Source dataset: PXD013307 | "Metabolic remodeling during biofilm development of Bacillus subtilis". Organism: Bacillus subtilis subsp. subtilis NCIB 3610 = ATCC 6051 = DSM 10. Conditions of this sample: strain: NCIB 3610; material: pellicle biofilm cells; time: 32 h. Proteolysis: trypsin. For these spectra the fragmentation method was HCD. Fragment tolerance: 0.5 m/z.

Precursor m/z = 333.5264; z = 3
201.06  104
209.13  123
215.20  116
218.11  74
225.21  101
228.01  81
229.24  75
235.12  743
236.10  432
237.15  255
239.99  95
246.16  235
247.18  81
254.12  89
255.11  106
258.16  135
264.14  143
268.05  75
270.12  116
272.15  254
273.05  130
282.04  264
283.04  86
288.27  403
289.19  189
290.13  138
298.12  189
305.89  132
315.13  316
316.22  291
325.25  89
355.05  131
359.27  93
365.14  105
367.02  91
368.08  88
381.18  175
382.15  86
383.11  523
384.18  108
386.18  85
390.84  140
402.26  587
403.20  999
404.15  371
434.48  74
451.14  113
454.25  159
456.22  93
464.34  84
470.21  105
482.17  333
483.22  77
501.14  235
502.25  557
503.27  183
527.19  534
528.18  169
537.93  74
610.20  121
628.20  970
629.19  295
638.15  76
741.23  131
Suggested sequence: ISGLTGSHVK 99%
Elemental formula: C43H75N13O14
Monoisotopic mass: 997.5556 Da
Mass error: +1.7 ppm
Matched intensity: 28%
Bond coverage: 7 of 9
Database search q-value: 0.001
Protein: Polyketide synthase PksN (pksN, O31782)
Organism: Bacillus subtilis
Precursor neutral mass: 997.557 Da
Residues whose order the peaks leave open: I1-S2, V9-K10
Identified fragments:
* 246.16 = y2
* 383.11 = y3
* 470.21 = y4
* 527.19 = y5
* 264.14 = y5(2+)
* 628.20 = y6
* 315.13 = y6(2+)
* 741.23 = y7
* 201.06 = b2
* 258.16 = b3
* 365.14 = y3-H2O
* 384.18 = y3 13C
* 528.18 = y5 13C
* 629.19 = y6 13C